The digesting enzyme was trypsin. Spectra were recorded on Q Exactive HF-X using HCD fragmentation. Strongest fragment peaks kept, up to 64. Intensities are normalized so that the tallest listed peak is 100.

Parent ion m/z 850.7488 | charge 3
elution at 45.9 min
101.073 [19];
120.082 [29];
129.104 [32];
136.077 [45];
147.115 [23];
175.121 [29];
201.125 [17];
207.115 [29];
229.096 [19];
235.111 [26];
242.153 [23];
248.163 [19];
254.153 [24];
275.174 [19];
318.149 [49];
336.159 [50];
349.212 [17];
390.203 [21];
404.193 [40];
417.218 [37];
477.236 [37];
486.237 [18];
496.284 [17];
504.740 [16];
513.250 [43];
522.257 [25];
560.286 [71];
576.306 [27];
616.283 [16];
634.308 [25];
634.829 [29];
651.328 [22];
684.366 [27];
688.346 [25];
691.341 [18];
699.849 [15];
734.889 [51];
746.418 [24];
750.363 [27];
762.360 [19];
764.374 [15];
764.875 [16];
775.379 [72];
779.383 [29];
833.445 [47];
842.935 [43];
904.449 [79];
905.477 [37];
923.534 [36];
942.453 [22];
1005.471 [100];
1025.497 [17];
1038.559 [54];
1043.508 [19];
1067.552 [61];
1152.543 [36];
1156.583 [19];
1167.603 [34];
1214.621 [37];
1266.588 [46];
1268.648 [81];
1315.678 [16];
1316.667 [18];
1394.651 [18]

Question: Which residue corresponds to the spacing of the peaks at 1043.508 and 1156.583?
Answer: The step is 113.075; leucine or isoleucine (L/I) has residue mass 113.084 and matches it.

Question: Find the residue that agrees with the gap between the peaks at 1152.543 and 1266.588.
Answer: It works out to 114.045, which fits asparagine (N) (residue mass 114.043).

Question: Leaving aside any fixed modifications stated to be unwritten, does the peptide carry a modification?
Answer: No modifications to list.

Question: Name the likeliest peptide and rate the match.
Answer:
1. QSGHQIGAYTLQNFTESQGVNDR | 99%

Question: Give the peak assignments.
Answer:
- 101.073: a1+
- 120.082: immonium F
- 136.077: immonium Y
- 175.121: y1+
- 207.115: AY-CO internal
- 235.111: AY internal
- 242.153: QI internal
- 336.159: y6-NH3++
- 404.193: y3+
- 486.237: y4-NH3+
- 513.250: b10-H2O++
- 522.257: b10++
- 560.286: y5+
- 634.308: b6-NH3+
- 651.328: b6+
- 688.346: y6+
- 691.341: b13-NH3++
- 699.849: b13++
- 762.360: b8-NH3+
- 764.374: b14-H2O++
- 764.875: b14-NH3++
- 775.379: y7+
- 779.383: b8+
- 942.453: b9+
- 1005.471: y9+
- 1025.497: b10-H2O+
- 1043.508: b10+
- 1152.543: y10+
- 1156.583: b11+
- 1266.588: y11+
- 1394.651: y12+